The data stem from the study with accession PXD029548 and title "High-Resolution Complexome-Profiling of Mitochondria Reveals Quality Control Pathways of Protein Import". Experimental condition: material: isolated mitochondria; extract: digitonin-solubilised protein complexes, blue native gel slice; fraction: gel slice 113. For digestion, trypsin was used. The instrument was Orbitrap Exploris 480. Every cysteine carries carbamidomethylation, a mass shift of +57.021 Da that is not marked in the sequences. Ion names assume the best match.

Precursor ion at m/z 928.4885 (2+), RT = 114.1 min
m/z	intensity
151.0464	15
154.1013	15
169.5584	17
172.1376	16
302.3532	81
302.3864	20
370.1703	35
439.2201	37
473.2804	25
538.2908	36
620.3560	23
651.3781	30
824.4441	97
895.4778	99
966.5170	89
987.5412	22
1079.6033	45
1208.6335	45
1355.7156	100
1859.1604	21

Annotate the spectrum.
370.1703 → b4-H2O
473.2804 → y4
620.3560 → y5
824.4441 → y7
895.4778 → y8
966.5170 → y9
1079.6033 → y10
1208.6335 → y11
1355.7156 → y12

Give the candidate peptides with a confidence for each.
VSNSIFELAAGFFGQLR
ID confidence: high, 99%

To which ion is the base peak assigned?
Ion y12 is the peak at m/z 1355.7156: the last 12 residues (FELAAGFFGQLR), charge 1+.

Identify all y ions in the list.
y4, y5, y7, y8, y9, y10, y11 and y12.

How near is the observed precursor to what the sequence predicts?
Theory gives m/z 928.4887; the error is then -0.2 ppm.

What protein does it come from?
Peroxisomal hydratase-dehydrogenase-epimerase (FOX2, Q02207), residues 233 to 249.